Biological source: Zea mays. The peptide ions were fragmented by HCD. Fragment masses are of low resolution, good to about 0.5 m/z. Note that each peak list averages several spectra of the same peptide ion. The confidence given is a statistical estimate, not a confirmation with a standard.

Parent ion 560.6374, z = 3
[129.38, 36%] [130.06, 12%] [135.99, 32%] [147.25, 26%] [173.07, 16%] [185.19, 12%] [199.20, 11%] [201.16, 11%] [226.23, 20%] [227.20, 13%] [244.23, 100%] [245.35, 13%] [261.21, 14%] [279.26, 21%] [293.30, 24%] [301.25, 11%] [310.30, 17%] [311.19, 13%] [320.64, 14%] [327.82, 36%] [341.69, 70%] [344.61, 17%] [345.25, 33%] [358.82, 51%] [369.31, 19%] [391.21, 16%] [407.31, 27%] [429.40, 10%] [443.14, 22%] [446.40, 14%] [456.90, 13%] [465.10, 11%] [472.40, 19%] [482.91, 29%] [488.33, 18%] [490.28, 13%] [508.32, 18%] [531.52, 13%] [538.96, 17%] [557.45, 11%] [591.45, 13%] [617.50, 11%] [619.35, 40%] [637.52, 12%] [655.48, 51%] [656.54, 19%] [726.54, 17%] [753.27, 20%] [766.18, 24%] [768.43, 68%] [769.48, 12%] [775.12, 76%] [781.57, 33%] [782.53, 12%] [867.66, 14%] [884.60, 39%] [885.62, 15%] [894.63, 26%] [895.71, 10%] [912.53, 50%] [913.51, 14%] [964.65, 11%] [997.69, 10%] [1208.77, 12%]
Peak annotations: Imm-Y (135.99), y1 (147.25), a2 (201.16), y2-H2O (226.23), y2 (244.23), b5++ (310.30), y3 (345.25), b6++ (358.82), b7++ (407.31), b8++ (456.90), b4 (472.40), y8++ (482.91), y4-H2O (490.28), y4 (508.32), y9++ (531.52), b5 (619.35), y5 (655.48), y5 isotope (656.54), y12++ (726.54), y6 (768.43), y6 isotope (769.48), y13++ (775.12), y7 (867.66), b8 (912.53), b8 isotope (913.51), y8 (964.65), y10 (1208.77)
Matches:
1. MPSRFPPVIFYTPK 0.99
Modified residues: none
Calculated mass: 1678.8905 Da
Explained intensity: 54%
Backbone bonds with an ion: 12 of 13
Order taken from the database: S3-R4